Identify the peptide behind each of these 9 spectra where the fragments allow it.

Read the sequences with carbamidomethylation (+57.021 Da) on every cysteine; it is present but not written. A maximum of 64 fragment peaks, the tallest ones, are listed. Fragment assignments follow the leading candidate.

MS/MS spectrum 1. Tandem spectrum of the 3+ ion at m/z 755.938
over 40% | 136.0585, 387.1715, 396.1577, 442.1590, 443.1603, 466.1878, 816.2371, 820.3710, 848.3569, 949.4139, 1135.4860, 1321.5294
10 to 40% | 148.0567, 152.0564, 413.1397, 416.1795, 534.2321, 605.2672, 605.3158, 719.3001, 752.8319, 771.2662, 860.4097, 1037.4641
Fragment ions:
949.4139 b8+
848.3569 b7+
1321.5294 b12+
816.2371 y7+
1135.4860 b10+
416.1795 int. ANET
534.2321 b4+
605.2672 b5+
719.3001 b6+
Proposed sequence: RDDFANETADDAEAGDS[+79.9663]EEE (confidence 90%)
Theoretical neutral mass: 2264.7867 Da; From protein: Small ribosomal subunit protein bS6 (rpsF, P02358)

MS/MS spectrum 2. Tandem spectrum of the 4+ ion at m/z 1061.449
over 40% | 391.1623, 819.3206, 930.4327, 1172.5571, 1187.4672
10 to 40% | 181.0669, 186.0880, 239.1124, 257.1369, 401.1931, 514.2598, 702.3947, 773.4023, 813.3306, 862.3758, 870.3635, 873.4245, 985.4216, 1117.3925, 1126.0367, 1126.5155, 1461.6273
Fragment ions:
930.4327 y10+
1172.5571 y13+
391.1623 b3+
1187.4672 b10+
870.3635 b7+
186.0880 int. QG
514.2598 y4-NH3+
873.4245 y9+
985.4216 b8+
Proposed sequence: N[+0.9840]FQQFFGDDSPFCQEGSPFQSSPFCQGGQGGNGGGQQQK (confidence 45%); alternatively NFQ[+0.9840]QFFGDDSPFCQEGSPFQSSPFCQGGQGGNGGGQQQK (confidence 10%); alternatively none of these (confidence 45%)
The fragments leave the site open.

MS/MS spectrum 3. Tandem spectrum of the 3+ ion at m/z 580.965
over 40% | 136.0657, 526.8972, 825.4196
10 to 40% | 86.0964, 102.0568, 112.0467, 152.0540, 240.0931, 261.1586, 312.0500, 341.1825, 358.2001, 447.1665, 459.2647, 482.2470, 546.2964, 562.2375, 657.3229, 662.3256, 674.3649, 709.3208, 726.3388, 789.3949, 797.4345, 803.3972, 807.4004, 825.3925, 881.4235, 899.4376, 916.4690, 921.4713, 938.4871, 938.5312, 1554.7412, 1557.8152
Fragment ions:
825.4196 b9+
803.3972 y7+
726.3388 b8+
916.4690 y8+
657.3229 y6-NH3+
938.4871 b10+
459.2647 y4+
546.2964 y5+
674.3649 y6+
86.0964 L/I immonium
261.1586 y2+
807.4004 b9-H2O+
102.0568 E immonium
341.1825 y3-NH3+
709.3208 b8-NH3+
899.4376 y8-NH3+
921.4713 b10-NH3+
Proposed sequence: APLANN[+0.9840]GSVLEQSTPNK (confidence 75%); alternatively APLAN[+0.9840]NGSVLEQSTPNK (confidence 15%)
The fragments leave the site open.
From protein: Glucose-1-phosphatase (agp, P19926)

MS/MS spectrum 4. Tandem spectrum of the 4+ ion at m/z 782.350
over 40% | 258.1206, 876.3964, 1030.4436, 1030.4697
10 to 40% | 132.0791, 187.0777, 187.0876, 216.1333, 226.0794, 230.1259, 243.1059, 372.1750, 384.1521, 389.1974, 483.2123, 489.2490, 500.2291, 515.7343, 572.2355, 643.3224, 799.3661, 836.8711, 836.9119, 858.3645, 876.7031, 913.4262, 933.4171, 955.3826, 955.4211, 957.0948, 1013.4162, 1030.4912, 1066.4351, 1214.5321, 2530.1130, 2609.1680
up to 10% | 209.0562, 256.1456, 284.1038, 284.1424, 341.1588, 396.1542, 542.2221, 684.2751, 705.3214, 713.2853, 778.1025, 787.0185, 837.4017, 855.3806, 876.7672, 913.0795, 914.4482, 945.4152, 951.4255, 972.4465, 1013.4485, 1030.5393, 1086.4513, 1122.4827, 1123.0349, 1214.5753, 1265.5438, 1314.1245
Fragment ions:
876.3964 y9+
258.1206 b2+
1030.4436 y11+
2609.1680 y26-H2O+
230.1259 a2+
500.2291 b4+
957.0948 y28+++
384.1521 int. PGNN[+0.9840]
2530.1130 y25+
372.1750 b3+
933.4171 y10+
489.2490 y5+
836.8711 y17++
515.7343 y11++
643.3224 int. PWGSSK
1013.4162 y11-NH3+
858.3645 y9-H2O+
542.2221 int. PGGNSE
1265.5438 y25++
787.0185 y23+++
1122.4827 y22++
256.1456 int. PW-CO
705.3214 y7+
284.1424 int. PW
778.1025 p-NH3++++
972.4465 y19++
Proposed sequence: AWNQPGNN[+0.9840]GQDRDPWGSSKPGGNSEGNGNK (confidence 65%); alternatively AWNQPGN[+0.9840]NGQDRDPWGSSKPGGNSEGNGNK (confidence 15%); alternatively AWNQPGNNGQ[+0.9840]DRDPWGSSKPGGNSEGNGNK (confidence 5%); alternatively none of these (confidence 15%)
The fragments leave the site open.
From protein: Protein HflK (hflK, P0ABC8)

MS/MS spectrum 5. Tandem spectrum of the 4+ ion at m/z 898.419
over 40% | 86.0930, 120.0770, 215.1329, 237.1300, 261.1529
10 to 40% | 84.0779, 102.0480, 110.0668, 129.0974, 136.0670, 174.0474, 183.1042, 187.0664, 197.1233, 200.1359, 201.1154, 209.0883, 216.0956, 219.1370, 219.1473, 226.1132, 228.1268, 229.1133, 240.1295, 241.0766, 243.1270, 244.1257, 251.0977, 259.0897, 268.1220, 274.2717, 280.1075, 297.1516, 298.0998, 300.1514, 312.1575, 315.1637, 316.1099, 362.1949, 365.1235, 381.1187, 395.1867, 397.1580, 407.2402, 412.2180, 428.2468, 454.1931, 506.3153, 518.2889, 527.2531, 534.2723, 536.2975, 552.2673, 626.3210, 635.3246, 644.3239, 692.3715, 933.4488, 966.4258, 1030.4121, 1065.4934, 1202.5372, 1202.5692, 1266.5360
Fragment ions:
120.0770 F immonium
86.0930 L/I immonium
261.1529 y2+
297.1516 b3-H2O+
315.1637 b3+
552.2673 y4+
428.2468 b4+
966.4258 y17-H2O++
644.3239 b6+
362.1949 y3+
1030.4121 y8+
1266.5360 y10+
1202.5372 y10-CH4SO+
534.2723 y4-H2O+
626.3210 b6-H2O+
244.1257 y2-NH3+
268.1220 y4-NH3++
Proposed sequence: VTNLTDYGCFVEIEEGVEGLVHVSEM[+15.9949]DW[+3.9949]TNK (confidence 40%); alternatively none of these (confidence 60%)

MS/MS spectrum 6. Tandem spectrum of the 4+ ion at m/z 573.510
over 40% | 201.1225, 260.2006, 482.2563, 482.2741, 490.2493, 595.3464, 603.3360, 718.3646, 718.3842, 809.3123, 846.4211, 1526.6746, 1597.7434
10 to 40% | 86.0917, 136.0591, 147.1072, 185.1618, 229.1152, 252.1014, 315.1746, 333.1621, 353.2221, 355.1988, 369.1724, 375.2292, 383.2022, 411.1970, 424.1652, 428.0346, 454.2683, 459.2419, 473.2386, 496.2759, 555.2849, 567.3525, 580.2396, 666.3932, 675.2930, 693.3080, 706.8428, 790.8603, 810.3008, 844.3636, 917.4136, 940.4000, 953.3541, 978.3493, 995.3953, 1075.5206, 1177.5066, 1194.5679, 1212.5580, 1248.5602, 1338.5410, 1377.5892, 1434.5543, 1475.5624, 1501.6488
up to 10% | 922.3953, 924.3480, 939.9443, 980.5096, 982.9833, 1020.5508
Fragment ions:
603.3360 y5+
718.3646 y6+
1526.6746 y14+
1597.7434 y15+
595.3464 b6-H3PO4+
490.2493 y4+
260.2006 y2+
482.2563 b5-H3PO4+
846.4211 y8+
693.3080 y19+++
580.2396 b5+
666.3932 b7-H3PO4+
790.8603 y15-NH3++
1501.6488 b14+
185.1618 a2+
375.2292 y3+
844.3636 b16++
1212.5580 y11+
1194.5679 y11-H2O+
980.5096 b10-H3PO4+
Proposed sequence: VLES[+79.9663]AIANAEHNDGADIDDLK as its M+1 isotope (confidence 45%); alternatively VLES[+79.9663]AIAN[+0.9840]AEHNDGADIDDLK (confidence 20%); alternatively VLES[+79.9663]AIANAEHN[+0.9840]DGADIDDLK (confidence 20%)
Either deamidation, or the instrument picked a heavier isotope.
From protein: Large ribosomal subunit protein uL22 (rplV, P61177)

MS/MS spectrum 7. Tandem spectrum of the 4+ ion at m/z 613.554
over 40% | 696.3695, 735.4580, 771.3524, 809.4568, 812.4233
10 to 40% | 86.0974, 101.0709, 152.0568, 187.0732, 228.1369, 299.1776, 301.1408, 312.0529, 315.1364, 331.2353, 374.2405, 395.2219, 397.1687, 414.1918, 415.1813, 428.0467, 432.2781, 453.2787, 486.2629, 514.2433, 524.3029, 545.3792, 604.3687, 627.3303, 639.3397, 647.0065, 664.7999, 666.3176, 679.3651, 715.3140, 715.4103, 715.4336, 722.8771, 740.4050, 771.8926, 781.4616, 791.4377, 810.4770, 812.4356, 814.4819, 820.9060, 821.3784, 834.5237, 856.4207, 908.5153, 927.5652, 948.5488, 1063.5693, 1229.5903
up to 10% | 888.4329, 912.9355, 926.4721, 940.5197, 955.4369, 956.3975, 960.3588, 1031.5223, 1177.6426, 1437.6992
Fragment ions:
740.4050 b7+
432.2781 y4+
187.0732 b2+
86.0974 L/I immonium
397.1687 b4-NH3+
834.5237 y7+
948.5488 y8+
414.1918 b4+
101.0709 Q immonium
331.2353 y3+
1063.5693 y9+
1177.6426 y10+
912.9355 y16++
Proposed sequence: GEQVVNIGSQDM[+15.9949]NDNVW[+3.9949]LTLAK (confidence 35%); alternatively none of these (confidence 65%)

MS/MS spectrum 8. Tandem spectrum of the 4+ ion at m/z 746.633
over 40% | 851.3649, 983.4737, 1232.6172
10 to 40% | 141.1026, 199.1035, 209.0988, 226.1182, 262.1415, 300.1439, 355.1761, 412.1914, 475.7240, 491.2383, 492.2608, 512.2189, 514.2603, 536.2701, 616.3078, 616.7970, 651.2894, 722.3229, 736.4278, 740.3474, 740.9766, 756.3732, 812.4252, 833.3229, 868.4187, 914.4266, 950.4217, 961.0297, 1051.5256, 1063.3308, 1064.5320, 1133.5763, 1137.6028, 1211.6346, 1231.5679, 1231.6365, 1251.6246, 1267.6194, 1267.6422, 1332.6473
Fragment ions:
851.3649 y7+
983.4737 b9+
950.4217 y8+
1267.6194 b12+
1064.5320 b10-H2O+
722.3229 y6+
226.1182 b2-H2O+
262.1415 y2+
491.2383 y4+
1332.6473 y12+
475.7240 y8++
616.3078 y11++
651.2894 y5+
Proposed sequence: DKPEDAVLDVQGIATVTPAIVQ[+0.9840]ACTQDK (confidence 90%)
Theoretical neutral mass: 2982.4856 Da; From protein: Acid stress chaperone HdeA (hdeA, P0AET0)

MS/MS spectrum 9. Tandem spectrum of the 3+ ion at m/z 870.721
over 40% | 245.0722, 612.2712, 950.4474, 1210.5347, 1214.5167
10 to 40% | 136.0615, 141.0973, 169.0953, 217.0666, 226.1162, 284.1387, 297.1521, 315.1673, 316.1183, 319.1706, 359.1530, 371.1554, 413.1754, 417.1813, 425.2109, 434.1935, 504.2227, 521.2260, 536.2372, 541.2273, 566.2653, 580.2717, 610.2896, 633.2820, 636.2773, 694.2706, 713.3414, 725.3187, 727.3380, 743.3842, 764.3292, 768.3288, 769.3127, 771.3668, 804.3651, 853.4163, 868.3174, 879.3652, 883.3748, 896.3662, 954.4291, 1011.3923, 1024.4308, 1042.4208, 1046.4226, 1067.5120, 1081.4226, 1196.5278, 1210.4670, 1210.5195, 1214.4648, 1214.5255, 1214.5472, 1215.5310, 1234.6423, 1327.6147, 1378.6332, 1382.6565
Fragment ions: no assignments
Proposed sequence: unidentified

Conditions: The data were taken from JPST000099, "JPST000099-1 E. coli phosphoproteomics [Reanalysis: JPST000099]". Biological source: Escherichia coli. Protease used: trypsin. The measurements were made on TripleTOF 5600.